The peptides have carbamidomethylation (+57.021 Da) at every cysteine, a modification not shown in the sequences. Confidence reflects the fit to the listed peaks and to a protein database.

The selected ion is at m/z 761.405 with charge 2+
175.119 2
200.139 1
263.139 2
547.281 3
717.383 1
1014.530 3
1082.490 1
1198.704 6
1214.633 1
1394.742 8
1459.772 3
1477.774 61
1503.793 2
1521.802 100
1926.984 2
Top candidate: [Delta:H(2)C(2)]-TYSLGSALRPSTSR (confidence 0.40)
Annotated peaks: 175.119: y1, 263.139: a2, 547.281: y5, 1014.530: y10-17, 1214.633: y12-17, 1394.742: y13, 1521.802: parent

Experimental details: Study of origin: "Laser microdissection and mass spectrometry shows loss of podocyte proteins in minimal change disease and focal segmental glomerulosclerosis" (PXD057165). Source species: Homo sapiens. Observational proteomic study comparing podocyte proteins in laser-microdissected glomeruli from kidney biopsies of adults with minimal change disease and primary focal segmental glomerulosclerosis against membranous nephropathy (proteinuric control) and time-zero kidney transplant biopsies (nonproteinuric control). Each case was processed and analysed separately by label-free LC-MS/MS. Sample details: material: kidney glomeruli (laser-microdissected, FFPE biopsy); clinical group: membranous nephropathy. Cleavage enzyme: trypsin. Tandem mass spectra were obtained on Q Exactive.